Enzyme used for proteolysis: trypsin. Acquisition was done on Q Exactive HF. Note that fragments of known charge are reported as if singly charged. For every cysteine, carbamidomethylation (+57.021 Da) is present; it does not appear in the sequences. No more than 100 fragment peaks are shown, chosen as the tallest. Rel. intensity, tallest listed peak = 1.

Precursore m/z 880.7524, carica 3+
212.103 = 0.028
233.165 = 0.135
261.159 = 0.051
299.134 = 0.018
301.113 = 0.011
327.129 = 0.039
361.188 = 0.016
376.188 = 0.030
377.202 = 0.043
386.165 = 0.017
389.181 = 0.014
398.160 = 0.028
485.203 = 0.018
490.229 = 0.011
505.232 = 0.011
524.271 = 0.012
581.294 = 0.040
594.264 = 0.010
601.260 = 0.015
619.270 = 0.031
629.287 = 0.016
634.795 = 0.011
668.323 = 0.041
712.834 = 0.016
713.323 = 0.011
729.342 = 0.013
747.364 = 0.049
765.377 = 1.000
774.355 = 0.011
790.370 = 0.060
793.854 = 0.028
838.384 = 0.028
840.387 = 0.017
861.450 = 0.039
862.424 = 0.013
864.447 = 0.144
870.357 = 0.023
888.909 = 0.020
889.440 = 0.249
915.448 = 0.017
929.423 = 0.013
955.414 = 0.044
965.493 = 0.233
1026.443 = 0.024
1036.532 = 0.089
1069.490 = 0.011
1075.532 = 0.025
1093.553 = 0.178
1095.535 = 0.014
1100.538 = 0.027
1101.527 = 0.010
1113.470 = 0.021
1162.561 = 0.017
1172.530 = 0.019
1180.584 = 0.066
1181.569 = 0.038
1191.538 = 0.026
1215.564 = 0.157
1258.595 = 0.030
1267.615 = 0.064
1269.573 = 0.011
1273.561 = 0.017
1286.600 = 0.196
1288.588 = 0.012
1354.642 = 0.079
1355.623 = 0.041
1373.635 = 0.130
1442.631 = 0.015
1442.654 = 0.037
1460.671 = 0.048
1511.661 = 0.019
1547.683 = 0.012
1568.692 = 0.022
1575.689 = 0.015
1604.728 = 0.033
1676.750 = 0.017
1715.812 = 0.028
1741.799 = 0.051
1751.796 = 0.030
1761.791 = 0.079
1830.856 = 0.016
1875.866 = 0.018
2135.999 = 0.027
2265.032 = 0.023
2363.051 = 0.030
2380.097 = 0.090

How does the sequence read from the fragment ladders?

The 3+ precursor at m/z 880.7524 corresponds to a neutral mass of 2639.235 Da.

The y series goes from the C-terminus, and its starting value is water plus a proton (19.018):
y(n) 377.202: +358.184 = an unread stretch
y(n) 524.271: +147.069 = F
y(n) 581.294: +57.023 = G
y(n) 668.323: +87.029 = S
y(n) 765.377: +97.054 = P
y(n) 864.447: +99.070 = V
y(n) 965.493: +101.046 = T
y(n) 1036.532: +71.039 = A
y(n) 1093.553: +57.021 = G
y(n) 1180.584: +87.031 = S
y(n) 1267.615: +87.031 = S
y(n) 1354.642: +87.027 = S
y(n) 1751.796: +397.154 = an unread stretch
y(n) 2135.999: +384.203 = an unread stretch
y(n) 2265.032: +129.033 = E
From the end of the y ladder to the whole peptide (MH+): 375.21 = an unread stretch

Take a proton (1.007) as the start and read the b series from the N-terminus:
b2 261.159: +260.152 = a gap that may be F + L/I (this step gives no order)
b3 376.188: +115.029 = D
b4 505.232: +129.044 = E
b6 790.370: +285.138 = a gap that may be E + R, or V + W (this step gives no order)
b7 889.440: +99.070 = V
b9 1100.538: +211.098 = a gap that may be N + P (this step gives no order)
b10 1215.564: +115.026 = D
b11 1286.600: +71.036 = A
b12 1373.635: +87.035 = S
b13 1460.671: +87.036 = S
b15 1604.728: +144.057 = a gap that may be G + S (this step gives no order)
b(n) 1875.866: +271.138 = a gap that may be D + R (this step gives no order)

So far the sequence reads (260.152 Da)DE(285.138 Da)V(211.098 Da)DASSSGATVPSGF(358.184 Da), with masses in place of the unread parts.

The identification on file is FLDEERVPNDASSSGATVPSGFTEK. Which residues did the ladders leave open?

The gap of 260.152 is FL, calculated 260.152.
The gap of 285.138 is ER, calculated 285.144.
The gap of 211.098 is PN, calculated 211.096.
The gap of 358.184 is TEK, calculated 358.185.
Total: 2639.235 Da calculated, 2639.235 Da from the precursor.

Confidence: very high, 99%
Assignments:
m/z 212.103: PN internal
m/z 233.165: a2
m/z 261.159: b2
m/z 301.113: NDA internal
m/z 327.129: PND internal
m/z 376.188: b3
m/z 377.202: y3
m/z 389.181: PSGF internal
m/z 490.229: PSGFT internal
m/z 505.232: b4
m/z 524.271: y4
m/z 581.294: y5
m/z 619.270: PSGFTE internal
m/z 634.795: b11-H2O 2+
m/z 668.323: y6
m/z 747.364: y7-H2O
m/z 765.377: y7
m/z 774.355: b14 2+
m/z 790.370: b6
m/z 793.854: b15-H2O 2+
m/z 838.384: b16 2+
m/z 861.450: a7
m/z 864.447: y8
m/z 888.909: b17 2+
m/z 889.440: b7
m/z 929.423: b18-H2O 2+
m/z 965.493: y9
m/z 1036.532: y10
m/z 1075.532: y11-H2O
m/z 1093.553: y11
m/z 1100.538: b9
m/z 1162.561: y12-H2O
m/z 1180.584: y12
m/z 1215.564: b10
m/z 1267.615: y13
m/z 1269.573: b11-NH3
m/z 1286.600: b11
m/z 1354.642: y14
m/z 1355.623: b12-H2O
m/z 1373.635: b12
m/z 1442.654: b13-H2O
m/z 1460.671: b13
m/z 1547.683: b14
m/z 1604.728: b15
m/z 1751.796: y18
m/z 1875.866: b18
m/z 2135.999: y21
m/z 2265.032: y22
m/z 2363.051: y23-NH3
m/z 2380.097: y23